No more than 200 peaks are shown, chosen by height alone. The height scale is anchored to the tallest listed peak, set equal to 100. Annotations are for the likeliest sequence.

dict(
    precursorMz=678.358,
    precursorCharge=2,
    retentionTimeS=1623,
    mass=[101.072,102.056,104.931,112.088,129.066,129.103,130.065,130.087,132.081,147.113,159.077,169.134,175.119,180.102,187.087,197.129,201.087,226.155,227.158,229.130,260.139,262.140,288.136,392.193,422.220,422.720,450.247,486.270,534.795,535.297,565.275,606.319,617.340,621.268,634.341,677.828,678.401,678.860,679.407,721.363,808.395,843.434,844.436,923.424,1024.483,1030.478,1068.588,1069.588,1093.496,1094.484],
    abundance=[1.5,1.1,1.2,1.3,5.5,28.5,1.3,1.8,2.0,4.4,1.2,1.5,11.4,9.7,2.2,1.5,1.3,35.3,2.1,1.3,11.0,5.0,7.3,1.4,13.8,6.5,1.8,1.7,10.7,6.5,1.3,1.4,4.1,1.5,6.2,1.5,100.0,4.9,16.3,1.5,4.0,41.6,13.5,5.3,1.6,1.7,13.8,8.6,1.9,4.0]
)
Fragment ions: 175.119 [y1]; 617.340 [y6]; 843.434 [y8]; 422.220 [y8++]; 486.270 [y9++]; 1068.588 [y10]; 534.795 [y10++]; 288.136 [b2]; 721.363 [b6-H2O]; 260.139 [a2]; 101.072 [internal GA-CO]; 129.066 [internal GA]; 226.155 [internal PK]; 102.056 [immonium E]; 112.088 [immonium R-NH3]; 227.158 [internal PK iso1]; 422.720 [y8++ iso1]; 535.297 [y10++ iso1]; 844.436 [y8 iso1]; 1069.588 [y10 iso1]
Best hit: TWPKPEGATNVR
P(correct): 90%
Modified residues: none
Molecular formula: C60H94N18O18
Share of listed intensity explained: 48%
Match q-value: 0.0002
Protein: Succinate dehydrogenase iron-sulfur subunit (sdhB, Q59662)
Position in protein: 17-28
Protein's organism: Paracoccus denitrificans
Order taken from the database: T1-W2, P5-E6, G7-V11

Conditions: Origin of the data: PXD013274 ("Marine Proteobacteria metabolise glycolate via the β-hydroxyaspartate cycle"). Sample from Paracoccus denitrificans PD1222. The study asks how marine Proteobacteria assimilate glyoxylate derived from glycolate, and proposes the β-hydroxyaspartate cycle. The proteome of Paracoccus denitrificans grown on glycolate was compared with growth on succinate, with four replicate cultures per carbon source. Experimental condition: strain: PD1222; material: cells; time: mid-exponential phase; extract: SDS lysate, tryptic peptides (SP3). Digestion of the proteins employed trypsin. These spectra were measured on Q Exactive.